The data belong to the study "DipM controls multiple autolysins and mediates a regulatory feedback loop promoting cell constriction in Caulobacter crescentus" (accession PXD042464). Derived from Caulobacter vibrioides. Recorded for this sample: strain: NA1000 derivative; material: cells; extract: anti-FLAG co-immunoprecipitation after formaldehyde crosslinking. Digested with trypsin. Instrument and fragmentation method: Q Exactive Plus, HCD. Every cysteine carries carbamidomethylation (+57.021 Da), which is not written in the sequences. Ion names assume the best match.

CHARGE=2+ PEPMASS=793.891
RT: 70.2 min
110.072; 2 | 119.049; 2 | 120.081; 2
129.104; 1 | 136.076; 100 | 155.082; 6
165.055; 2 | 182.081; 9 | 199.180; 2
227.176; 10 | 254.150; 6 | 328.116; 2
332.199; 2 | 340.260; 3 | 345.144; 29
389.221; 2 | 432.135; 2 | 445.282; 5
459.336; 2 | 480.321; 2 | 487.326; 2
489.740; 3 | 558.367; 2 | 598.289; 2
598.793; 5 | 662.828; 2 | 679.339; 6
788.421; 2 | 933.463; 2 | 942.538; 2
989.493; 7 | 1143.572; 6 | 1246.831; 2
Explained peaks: immonium F = 120.081, immonium Y = 136.076, internal PG = 155.082, y1 = 182.081, a2 = 199.180, b2 = 227.176, internal PGV = 254.150, internal LFA = 332.199, b3 = 340.260, y2 = 345.144, internal LFAG = 389.221, internal LLFA = 445.282, a4 = 459.336, b4 = 487.326, b5 = 558.367, y5 = 598.289, b10 = 989.493, b12 = 1143.572
Proposed peptide: LLLFAGGDSDPGVYY (prob. 99%)
Mods: none
Calculated monoisotopic mass: 1585.7664 Da
Bonds covered: 8 of 14
Protein: Acylamino-acid-releasing enzyme (CCNA_03355, A0A0H3CC42)
Residues: 369-383
Organism: Caulobacter vibrioides
Precursor neutral mass: 1585.767 Da
Cleavage: one end was not made by the enzyme
Order not fixed by the main ion series: G6-D10, P11-G12